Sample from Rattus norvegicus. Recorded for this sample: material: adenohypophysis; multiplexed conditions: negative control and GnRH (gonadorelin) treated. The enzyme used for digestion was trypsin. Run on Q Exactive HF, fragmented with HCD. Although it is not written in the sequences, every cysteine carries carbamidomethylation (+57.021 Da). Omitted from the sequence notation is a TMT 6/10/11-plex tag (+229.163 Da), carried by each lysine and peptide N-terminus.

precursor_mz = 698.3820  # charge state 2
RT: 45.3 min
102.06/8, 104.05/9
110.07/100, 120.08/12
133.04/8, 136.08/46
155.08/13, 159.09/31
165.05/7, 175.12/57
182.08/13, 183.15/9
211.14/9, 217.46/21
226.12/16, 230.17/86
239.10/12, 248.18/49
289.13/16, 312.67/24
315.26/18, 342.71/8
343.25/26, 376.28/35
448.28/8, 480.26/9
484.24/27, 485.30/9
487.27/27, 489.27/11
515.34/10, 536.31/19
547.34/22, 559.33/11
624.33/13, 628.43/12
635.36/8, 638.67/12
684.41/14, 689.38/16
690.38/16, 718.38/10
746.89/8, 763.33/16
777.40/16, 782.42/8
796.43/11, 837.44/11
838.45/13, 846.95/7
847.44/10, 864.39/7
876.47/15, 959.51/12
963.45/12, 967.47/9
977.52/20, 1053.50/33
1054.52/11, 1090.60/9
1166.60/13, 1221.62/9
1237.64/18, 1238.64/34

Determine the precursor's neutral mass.
Subtract 1.00728 from the m/z and multiply the result by 2: 1394.749 Da.

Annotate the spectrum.
- 175.12: y1
- 837.44: y7
- 1053.50: y9
- 343.25: b1
- 559.33: b3
- 690.38: b4
- 777.40: b5
- 876.47: b6
- 977.52: b7
- 1090.60: b8
- 289.13: y2-NH3
- 959.51: b7-H2O
- 315.26: a1
- 689.38: precursor-H2O++
- 102.06: imm(E)
- 104.05: imm(M)
- 230.17: tag ion

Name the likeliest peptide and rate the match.
* LSEMSVTLMR (prob. 0.99)

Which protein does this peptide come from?
Kinesin-like protein KIF1A (Kif1a, F1M4A4), residues 1498 to 1507.